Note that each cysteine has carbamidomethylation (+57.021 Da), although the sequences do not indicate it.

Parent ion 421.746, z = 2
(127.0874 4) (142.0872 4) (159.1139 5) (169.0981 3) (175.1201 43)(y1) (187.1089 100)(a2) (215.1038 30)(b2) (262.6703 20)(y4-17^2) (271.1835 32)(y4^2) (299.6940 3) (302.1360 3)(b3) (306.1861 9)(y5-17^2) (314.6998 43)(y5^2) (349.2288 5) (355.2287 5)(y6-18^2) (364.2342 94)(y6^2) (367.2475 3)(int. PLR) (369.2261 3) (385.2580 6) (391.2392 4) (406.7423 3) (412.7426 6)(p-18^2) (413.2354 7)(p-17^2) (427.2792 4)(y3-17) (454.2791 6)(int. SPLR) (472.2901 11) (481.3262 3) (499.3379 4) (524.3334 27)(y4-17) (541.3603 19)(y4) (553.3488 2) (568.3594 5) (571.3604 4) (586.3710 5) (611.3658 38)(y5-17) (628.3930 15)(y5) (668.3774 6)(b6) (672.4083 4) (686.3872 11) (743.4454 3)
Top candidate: DVSPLRR (90%)
Modified residues: none
Calculated mass: 841.4770 Da
Backbone bonds with an ion: 4 of 6
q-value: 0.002
Observed mass: 841.477 Da
Termini: one end was not made by the enzyme
Order taken from the database: P4-R6

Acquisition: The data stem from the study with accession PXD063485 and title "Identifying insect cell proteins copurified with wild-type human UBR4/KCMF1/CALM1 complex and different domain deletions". The sample originates from Trichoplusia ni. Recorded for this sample: strain: High Five cells; material: purified recombinant human UBR4/KCMF1/CALM1 complex with copurified insect proteins; extract: HisTrap affinity and size-exclusion purification. Protease: trypsin. Tandem mass spectra were obtained on Orbitrap Exploris 480 by means of HCD fragmentation.